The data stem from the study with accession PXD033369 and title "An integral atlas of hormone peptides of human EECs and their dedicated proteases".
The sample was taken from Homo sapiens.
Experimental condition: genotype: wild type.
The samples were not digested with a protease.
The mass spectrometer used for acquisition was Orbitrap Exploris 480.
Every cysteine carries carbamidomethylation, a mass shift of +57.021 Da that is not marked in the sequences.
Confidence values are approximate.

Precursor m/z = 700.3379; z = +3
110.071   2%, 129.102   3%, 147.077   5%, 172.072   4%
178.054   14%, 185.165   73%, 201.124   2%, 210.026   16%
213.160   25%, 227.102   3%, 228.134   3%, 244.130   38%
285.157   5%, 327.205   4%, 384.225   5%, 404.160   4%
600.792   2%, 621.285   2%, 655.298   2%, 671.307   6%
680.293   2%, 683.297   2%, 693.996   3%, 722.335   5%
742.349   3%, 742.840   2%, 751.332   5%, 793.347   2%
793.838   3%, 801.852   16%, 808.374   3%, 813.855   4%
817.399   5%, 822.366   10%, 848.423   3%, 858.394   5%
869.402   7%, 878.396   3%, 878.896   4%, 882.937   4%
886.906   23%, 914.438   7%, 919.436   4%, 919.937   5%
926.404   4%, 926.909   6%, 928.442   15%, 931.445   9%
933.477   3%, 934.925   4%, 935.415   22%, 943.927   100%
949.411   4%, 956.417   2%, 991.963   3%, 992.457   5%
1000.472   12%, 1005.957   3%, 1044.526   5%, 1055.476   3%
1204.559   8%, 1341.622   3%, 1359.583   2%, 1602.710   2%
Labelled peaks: 147.077 y1, 244.130 y2, 404.160 y3, 817.399 y7, 931.445 y8, 1044.526 y9, 1204.559 y10, 1341.622 y11, 671.307 y11²⁺, 751.332 y12²⁺, 1602.710 y13, 801.852 y13²⁺, 858.394 y14²⁺, 886.906 y15²⁺, 943.927 y16²⁺, 1000.472 y17²⁺, 213.160 b2, 327.205 b3, 384.225 b4, 1055.476 b9, 848.423 b15²⁺, 928.442 b16²⁺, 227.102 y2-NH3, 878.396 y15-NH3²⁺, 934.925 y16-H2O²⁺, 935.415 y16-NH3²⁺, 991.963 y17-NH3²⁺, 919.436 b16-H2O²⁺, 919.937 b16-NH3²⁺, 185.165 a2, 172.072 int(NG), 201.124 int(LS), 228.134 int(IN), 285.157 int(ING), 110.071 imm. H, 878.896 y15-NH3²⁺ isotope, 992.457 y17-NH3²⁺ isotope
Leading candidate: VINGITCHCINGRLSCPQ
Chance of being right: 0.99
Next best: none
Chemical formula: C85H143N29O27S3
Monoisotopic mass: 2097.9870 Da
Precursor mass error: +2.3 ppm
Matched intensity: 79%
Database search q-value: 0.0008
Species: Homo sapiens
Residues whose order the peaks leave open: G12-S15